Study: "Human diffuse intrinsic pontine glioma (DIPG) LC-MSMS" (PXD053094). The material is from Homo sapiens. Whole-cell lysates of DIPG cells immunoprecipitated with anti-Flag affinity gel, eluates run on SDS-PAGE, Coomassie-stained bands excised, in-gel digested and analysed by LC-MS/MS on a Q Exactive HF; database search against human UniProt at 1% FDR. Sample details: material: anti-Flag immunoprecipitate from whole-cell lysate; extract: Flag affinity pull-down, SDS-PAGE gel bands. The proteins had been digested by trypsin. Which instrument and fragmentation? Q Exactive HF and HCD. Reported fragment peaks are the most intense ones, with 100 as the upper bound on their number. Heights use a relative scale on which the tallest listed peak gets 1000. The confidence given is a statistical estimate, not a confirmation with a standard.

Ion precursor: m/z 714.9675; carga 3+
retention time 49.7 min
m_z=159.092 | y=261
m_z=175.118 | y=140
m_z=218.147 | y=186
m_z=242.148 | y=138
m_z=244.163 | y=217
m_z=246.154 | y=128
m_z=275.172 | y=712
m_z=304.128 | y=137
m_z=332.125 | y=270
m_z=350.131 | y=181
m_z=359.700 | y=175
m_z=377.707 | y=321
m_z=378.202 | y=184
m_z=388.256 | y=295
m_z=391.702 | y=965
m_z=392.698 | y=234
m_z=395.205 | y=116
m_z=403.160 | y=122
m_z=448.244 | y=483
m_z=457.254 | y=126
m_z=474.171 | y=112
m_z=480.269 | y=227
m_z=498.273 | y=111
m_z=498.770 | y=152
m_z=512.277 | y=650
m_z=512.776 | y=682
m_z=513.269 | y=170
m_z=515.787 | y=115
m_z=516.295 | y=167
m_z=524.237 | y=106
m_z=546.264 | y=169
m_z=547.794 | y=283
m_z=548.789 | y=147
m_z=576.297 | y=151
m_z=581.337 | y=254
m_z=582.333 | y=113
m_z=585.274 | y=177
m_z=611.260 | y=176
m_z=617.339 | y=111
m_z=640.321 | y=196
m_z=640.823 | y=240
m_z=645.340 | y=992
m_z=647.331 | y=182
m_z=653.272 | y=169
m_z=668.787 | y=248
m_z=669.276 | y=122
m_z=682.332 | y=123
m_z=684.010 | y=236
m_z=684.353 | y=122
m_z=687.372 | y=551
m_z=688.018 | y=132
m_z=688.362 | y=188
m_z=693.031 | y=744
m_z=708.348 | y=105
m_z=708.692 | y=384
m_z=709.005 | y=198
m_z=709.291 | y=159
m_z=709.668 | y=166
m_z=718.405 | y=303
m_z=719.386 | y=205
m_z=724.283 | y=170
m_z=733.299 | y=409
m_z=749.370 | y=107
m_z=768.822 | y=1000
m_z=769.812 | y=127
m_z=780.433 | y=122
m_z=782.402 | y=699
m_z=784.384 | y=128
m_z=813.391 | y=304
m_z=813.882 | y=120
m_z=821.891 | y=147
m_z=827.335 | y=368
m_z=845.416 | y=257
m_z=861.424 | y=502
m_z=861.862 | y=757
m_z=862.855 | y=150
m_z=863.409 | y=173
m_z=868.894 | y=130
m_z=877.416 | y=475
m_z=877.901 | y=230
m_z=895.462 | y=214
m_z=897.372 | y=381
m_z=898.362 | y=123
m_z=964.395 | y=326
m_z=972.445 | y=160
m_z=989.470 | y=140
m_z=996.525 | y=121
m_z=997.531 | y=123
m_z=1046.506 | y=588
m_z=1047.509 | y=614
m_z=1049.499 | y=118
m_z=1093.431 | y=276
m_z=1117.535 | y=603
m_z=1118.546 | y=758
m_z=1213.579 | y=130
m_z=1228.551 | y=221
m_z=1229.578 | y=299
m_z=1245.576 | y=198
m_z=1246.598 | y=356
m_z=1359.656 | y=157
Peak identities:
* 175.12 = y(1)
* 395.21 = y(3)
* 524.24 = y(4)
* 827.34 = y(6)
* 964.40 = y(7)
* 1093.43 = y(8)
* 611.26 = y(9)^2+
* 668.79 = y(10)^2+
* 733.30 = y(11)^2+
* 768.82 = y(12)^2+
* 861.86 = y(13)^2+
* 897.37 = y(14)^2+
* 350.13 = b(3)
* 332.13 = b(3)-H2O
* 403.16 = b(4)-H2O
* 709.29 = parent-NH3^3+
* 159.09 = immonium W
Potential peptides: {"EGYAWAEDKEHC[Carbamidomethyl]E[Methyl]EYGR": "80%", "EGYAWAEDKEHC[Carbamidomethyl]EE[Methyl]YGR": "10%"}
These differ only in where the modification sits.
Protein's organism: Homo sapiens | Measured neutral mass: 2141.881 Da